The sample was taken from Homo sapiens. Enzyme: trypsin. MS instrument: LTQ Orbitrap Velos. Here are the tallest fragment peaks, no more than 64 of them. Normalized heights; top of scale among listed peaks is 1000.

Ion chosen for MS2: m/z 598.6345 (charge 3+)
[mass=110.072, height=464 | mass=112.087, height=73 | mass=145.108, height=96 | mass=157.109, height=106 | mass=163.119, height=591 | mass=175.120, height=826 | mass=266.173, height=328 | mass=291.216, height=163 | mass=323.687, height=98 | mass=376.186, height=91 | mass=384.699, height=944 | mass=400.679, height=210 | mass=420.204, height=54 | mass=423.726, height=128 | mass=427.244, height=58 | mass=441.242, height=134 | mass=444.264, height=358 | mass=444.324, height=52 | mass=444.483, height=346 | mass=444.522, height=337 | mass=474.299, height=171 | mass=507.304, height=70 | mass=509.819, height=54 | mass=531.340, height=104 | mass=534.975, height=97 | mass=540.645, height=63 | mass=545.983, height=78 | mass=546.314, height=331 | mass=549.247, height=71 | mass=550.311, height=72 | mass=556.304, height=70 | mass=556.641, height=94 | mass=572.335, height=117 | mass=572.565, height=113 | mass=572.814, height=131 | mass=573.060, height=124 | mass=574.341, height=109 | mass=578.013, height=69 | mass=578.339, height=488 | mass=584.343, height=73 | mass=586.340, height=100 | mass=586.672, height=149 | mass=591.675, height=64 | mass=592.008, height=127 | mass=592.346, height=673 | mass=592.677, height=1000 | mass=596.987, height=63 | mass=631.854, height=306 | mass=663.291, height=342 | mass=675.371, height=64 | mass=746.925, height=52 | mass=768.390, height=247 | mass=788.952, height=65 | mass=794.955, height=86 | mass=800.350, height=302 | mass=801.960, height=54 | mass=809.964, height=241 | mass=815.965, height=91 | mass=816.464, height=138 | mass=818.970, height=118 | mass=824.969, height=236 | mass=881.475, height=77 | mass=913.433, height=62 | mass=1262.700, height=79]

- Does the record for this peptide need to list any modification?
  Yep: an iTRAQ 4-plex tag on the N-terminus.

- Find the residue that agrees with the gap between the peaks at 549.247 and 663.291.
  A difference of 114.044 is observed; it matches asparagine (N), residue mass 114.043.

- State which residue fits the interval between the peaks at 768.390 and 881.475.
  The step is 113.085; leucine or isoleucine (L/I) has residue mass 113.084 and matches it.

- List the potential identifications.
  [iTRAQ4plex]-RTHNDIIHNENMR, confident

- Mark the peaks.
  110.072	H immonium
112.087	R-NH3 immonium
157.109	y1-H2O
175.120	y1
376.186	b5-NH3++
384.699	b5++
400.679	y6++
420.204	y3
441.242	b6++
549.247	y4
663.291	y5
768.390	b5
800.350	y6
881.475	b6
913.433	y7